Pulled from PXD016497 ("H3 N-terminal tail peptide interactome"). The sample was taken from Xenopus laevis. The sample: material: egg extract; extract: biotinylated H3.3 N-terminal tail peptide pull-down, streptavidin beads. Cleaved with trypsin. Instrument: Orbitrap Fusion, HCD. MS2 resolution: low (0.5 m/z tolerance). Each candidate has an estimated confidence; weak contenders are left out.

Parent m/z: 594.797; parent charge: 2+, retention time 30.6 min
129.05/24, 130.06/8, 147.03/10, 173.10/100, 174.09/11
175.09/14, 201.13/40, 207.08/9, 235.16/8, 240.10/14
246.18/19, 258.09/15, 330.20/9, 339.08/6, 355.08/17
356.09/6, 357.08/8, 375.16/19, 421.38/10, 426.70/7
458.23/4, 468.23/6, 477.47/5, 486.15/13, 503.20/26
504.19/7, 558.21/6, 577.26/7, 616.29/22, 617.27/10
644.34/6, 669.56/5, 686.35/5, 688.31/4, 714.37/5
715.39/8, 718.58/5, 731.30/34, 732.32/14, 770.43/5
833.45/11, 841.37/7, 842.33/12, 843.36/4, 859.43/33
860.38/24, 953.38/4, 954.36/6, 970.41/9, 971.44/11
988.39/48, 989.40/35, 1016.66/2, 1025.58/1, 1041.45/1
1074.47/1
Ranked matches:
* SLEQDLQEAR, probability 99%
Modified residues: none; Elemental formula: C48H81N15O20; Matched intensity: 67%; Bond coverage: 8 of 9; Residues whose order the peaks leave open: S1-L2
Fragment annotation: 173.10: a2, 175.09: y1, 201.13: b2, 246.18: y2, 330.20: b3, 375.16: y3, 421.38: y7-H2O^2, 458.23: b4, 486.15: y4-NH3, 503.20: y4, 504.19: y4 isotope, 616.29: y5, 617.27: y5 isotope, 686.35: b6, 714.37: y6-NH3, 731.30: y6, 732.32: y6 isotope, 841.37: y7-H2O, 842.33: y7-NH3, 843.36: y7-NH3 isotope, 859.43: y7, 970.41: y8-H2O, 971.44: y8-NH3, 988.39: y8, 989.40: y8 isotope